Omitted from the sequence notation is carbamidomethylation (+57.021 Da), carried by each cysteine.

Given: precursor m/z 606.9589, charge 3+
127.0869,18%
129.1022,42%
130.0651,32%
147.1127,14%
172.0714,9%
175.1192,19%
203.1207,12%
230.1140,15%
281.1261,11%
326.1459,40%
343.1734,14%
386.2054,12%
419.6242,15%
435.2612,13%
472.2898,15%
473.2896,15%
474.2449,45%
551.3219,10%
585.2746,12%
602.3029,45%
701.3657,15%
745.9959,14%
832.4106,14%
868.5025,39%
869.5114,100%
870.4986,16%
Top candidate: TSQEEVLAEMVQGQNR
P(correct): 90%
Next best: none found
Theoretical neutral mass: 1817.8578 Da | Mass error: -1.6 ppm | Intensity explained: 25% | Bonds covered: 5 of 15 | Measured neutral mass: 1817.855 Da | Order taken from the database: T1-E9, G13-N15
Assigned peaks: 175.1192: y1, 474.2449: y4, 585.2746: y5-NH3, 602.3029: y5, 701.3657: y6, 832.4106: y7

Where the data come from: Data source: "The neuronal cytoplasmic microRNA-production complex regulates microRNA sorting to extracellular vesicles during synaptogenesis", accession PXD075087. The sample comes from Rattus norvegicus. Experimental condition: material: primary embryonic neurons; time: 7 days in vitro; treatment: TRBP antibody immunoprecipitation. Digestion was done with trypsin. The instrument was Q Exactive Plus.